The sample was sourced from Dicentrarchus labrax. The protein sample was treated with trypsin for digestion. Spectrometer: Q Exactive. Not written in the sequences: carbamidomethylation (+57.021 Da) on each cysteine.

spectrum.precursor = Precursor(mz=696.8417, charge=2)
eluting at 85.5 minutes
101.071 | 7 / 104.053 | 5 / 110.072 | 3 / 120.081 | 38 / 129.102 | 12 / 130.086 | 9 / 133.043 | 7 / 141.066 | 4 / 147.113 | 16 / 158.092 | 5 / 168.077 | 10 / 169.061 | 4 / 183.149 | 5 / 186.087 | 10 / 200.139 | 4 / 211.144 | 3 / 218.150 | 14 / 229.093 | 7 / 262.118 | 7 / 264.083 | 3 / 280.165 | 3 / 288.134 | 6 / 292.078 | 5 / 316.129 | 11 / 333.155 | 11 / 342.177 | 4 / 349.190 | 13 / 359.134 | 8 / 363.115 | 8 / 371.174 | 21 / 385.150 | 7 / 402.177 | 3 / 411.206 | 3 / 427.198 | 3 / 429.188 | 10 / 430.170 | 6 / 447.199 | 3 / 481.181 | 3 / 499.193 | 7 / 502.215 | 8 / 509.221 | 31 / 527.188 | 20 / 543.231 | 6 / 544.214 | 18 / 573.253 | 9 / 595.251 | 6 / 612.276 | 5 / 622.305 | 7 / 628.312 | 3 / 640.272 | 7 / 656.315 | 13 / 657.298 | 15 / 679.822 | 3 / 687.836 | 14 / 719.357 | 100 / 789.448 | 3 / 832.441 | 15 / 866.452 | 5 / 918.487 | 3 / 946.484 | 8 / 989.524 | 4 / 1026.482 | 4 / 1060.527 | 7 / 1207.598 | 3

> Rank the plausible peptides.
QGFNNLPICMAK, high

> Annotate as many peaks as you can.
y6 (719.357) | immonium F (120.081) | y4 (509.221) | internal PIC (371.174) | b5-NH3 (544.214) | y1 (147.113) | y7 (832.441) | b6-NH3 (657.298) | parent-H2O^2 (687.836) | y2 (218.150) | y3 (349.190) | b6-H2O (656.315) | y1-H2O (129.102) | b3-NH3 (316.129) | b3 (333.155) | b2 (186.087) | b4-H2O (429.188) | b2-H2O (168.077) | internal PICMA (573.253) | y1-NH3 (130.086) | internal CMA (363.115) | internal PICM (502.215) | y8 (946.484) | internal FN (262.118) | y5 (622.305) | immonium C(cam) (133.043) | y9 (1060.527) | internal NN (229.093) | a1 (101.071) | b5-H2O (543.231) | b4-NH3 (430.170) | b8-H2O (866.452) | internal CM (292.078) | immonium M (104.053) | a2 (158.092) | internal LP-CO (183.149) | b9-H2O (1026.482) | y2-H2O (200.139) | b2-NH3 (169.061) | internal NNL (342.177) | y10 (1207.598) | b4 (447.199) | internal LP (211.144) | internal CM-CO (264.083)

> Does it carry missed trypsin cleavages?
Count: 0.

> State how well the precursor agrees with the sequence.
With a calculated m/z of 696.8418, the error comes to -0.1 ppm.

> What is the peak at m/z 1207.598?
m/z 1207.598 is y10: the last 10 residues (FNNLPICMAK), charge 1+.

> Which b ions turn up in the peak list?
b2, b3 and b4.